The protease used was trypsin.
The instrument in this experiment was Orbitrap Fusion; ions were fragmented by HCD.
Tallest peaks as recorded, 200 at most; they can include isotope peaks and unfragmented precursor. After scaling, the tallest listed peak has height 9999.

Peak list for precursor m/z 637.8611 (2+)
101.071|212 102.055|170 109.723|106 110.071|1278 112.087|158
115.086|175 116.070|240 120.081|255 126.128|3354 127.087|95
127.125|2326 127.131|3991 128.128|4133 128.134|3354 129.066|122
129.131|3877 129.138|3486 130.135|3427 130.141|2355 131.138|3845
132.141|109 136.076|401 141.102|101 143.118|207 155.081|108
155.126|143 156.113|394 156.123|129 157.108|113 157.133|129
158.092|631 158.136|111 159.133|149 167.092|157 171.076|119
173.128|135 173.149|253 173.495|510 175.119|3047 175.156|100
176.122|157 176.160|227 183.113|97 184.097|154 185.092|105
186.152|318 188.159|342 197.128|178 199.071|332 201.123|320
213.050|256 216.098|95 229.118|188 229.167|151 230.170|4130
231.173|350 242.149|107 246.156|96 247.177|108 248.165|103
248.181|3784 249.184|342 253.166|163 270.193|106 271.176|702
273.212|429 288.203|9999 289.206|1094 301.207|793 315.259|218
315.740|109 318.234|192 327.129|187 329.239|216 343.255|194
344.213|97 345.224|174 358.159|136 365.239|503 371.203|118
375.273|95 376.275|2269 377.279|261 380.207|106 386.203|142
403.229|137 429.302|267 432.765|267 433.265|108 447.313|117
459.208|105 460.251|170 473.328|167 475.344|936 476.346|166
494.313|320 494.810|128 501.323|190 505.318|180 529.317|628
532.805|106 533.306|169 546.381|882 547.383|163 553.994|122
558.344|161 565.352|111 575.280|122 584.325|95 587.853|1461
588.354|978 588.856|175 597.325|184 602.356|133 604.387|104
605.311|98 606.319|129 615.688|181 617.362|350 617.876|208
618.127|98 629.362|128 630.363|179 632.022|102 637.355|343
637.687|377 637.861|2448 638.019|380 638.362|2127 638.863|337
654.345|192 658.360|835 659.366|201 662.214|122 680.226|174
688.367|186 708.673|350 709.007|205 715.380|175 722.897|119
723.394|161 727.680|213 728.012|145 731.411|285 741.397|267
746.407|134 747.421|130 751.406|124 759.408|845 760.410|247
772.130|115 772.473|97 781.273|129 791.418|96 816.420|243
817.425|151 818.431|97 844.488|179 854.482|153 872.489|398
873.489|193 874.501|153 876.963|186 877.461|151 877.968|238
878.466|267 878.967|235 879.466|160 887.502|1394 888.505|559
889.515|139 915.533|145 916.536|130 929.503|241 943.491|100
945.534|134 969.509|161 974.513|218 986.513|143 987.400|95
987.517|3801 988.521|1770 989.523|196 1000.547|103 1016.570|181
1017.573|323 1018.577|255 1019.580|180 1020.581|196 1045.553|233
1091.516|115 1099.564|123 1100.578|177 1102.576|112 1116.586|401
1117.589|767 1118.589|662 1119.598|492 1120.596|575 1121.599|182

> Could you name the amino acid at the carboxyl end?
R, arginine.

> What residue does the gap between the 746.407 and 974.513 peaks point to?
For a gap of 228.106, the match is lysine (K) with succinylation, with residue mass 228.111.

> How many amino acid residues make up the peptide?
8 amino acid residues.

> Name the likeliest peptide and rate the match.
  (+229.16)-AK(+100.02)ETLDLR [90%]

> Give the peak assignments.
288.203 → y2
128.128 → tag reporter
230.170 → cleaved tag
127.131 → tag reporter
129.131 → tag reporter
131.138 → tag reporter
987.517 → b6
129.138 → tag reporter
130.135 → tag reporter
126.128 → tag reporter
128.134 → tag reporter
175.119 → y1
637.861 → precursor^2+
130.141 → tag reporter
127.125 → tag reporter
638.362 → precursor^2+ M+1
988.521 → b6 M+1
289.206 → y2 M+1
759.408 → b4
658.360 → b3
301.207 → b1
271.176 → y2-NH3
158.092 → y1-NH3
529.317 → b2
273.212 → a1
872.489 → b5
231.173 → cleaved tag M+1
617.362 → y5
638.863 → precursor^2+ M+2
201.123 → internal-LD-CO
731.411 → a4
741.397 → b4-H2O
760.410 → b4 M+1
974.513 → y7
659.366 → b3 M+1
989.523 → b6 M+2
873.489 → b5 M+1
501.323 → a2
229.118 → internal-LD
630.363 → a3
102.055 → Imm-E
969.509 → b6-H2O
112.087 → Imm-R-NH3
176.122 → y1 M+1
854.482 → b5-H2O
386.203 → y3-NH3
403.229 → y3
358.159 → internal-K(+100.02)E
746.407 → y6
371.203 → b4-H2O^2+
157.108 → y1-H2O
132.141 → tag reporter M+1
380.207 → b4^2+
270.193 → y2-H2O
459.208 → internal-K(+100.02)ET

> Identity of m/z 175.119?
m/z 175.119 is identified as y1, representing the last residue (R), charge 1+.

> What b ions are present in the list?
b1, b2, b3, b4, b5 and b6.

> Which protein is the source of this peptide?
Troponin I, cardiac muscle (TNNI3, A0A8D1N9E9), residues 226 to 233 (not unique: other genes encoding it, 6).

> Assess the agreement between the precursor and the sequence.
Calc. m/z 637.8613, error -0.3 ppm.